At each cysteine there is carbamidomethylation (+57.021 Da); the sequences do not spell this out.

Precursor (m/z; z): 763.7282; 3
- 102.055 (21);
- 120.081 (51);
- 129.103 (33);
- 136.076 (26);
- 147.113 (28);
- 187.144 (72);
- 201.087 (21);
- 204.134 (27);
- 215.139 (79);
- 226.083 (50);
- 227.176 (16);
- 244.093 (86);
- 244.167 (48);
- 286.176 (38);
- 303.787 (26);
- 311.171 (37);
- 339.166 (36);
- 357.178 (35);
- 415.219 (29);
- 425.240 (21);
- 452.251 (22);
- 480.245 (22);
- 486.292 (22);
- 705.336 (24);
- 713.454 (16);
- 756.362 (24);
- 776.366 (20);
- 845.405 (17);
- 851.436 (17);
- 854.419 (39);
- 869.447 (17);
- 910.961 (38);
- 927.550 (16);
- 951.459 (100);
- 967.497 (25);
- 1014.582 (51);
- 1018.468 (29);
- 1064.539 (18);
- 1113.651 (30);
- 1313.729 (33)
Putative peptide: ENIILFEQHTIPCLTFEGK (prob. 0.90)
Calculated mass: 2288.1511 Da; Precursor mass error: +5.1 ppm; Matched intensity: 52%; Bond coverage: 7 of 18; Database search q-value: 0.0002; Protein: UDP-N-acetylglucosamine diphosphorylase (LOC116307866, A0A6P8J369); Protein positions: 210-228; Neutral mass: 2288.163 Da; Order not fixed by the main ion series: E1-N2, I4-T10, P12-T15, F16-E17
Labelled peaks:
mz,ion
102.055,a1
120.081,imm. F
129.103,y1-H2O
147.113,y1
187.144,TI-CO internal
204.134,y2
215.139,TI internal
226.083,b2-H2O
227.176,II internal
244.093,b2
339.166,b3-H2O
357.178,b3
452.251,b4-H2O
480.245,y4
845.405,y14-NH3++
951.459,y8
1064.539,y9

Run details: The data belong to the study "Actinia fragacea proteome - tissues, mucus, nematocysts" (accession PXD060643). Sample origin: Actinia fragacea. Conditions of this sample: extract: SDT buffer protein extract, trypsin digest. Peptides were produced with trypsin as the protease. The mass spectrometer used was Q Exactive HF, with HCD as the fragmentation method.